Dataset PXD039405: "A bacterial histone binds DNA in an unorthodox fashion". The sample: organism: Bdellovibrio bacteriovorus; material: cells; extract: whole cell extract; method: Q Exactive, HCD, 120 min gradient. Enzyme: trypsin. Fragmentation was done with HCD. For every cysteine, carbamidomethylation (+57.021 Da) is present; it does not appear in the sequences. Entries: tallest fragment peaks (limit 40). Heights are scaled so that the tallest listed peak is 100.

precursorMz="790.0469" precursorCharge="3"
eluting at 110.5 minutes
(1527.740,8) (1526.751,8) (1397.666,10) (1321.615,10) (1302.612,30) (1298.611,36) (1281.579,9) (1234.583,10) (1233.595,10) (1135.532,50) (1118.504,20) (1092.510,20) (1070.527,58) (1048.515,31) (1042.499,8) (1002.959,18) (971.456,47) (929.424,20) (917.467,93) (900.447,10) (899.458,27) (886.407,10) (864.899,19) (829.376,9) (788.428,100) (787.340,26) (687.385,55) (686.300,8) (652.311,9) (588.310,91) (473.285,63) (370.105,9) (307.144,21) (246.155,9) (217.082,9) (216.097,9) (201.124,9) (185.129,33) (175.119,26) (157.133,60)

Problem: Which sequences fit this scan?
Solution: AITNFASHEVYSMETVDNIAR, probability 99%

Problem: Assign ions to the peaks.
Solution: y7+ 788.428; y8+ 917.467; y5+ 588.310; y4+ 473.285; a2+ 157.133; b10+ 1070.527; y6+ 687.385; y10+ 1135.532; b9+ 971.456; y11+ 1298.611; b2+ 185.129; y9+ 1048.515; b12-H2O+ 1302.612; y8-H2O+ 899.458; y1+ 175.119; y10-NH3+ 1118.504; y19++ 1092.510; b11+ 1233.595; y8-NH3+ 900.447; y12+ 1397.666; int(TV) 201.124; y11-NH3+ 1281.579; int(TN) 216.097; b12-NH3++ 652.311; y2+ 246.155

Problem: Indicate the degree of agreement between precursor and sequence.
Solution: The calculated m/z equals 790.0461; accordingly, the error equals +1.0 ppm.

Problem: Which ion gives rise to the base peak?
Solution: At m/z 788.428 the ion is y7+, which denotes the last 7 residues (TVDNIAR), charge 1+.

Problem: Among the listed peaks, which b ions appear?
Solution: b2, b9, b10 and b11.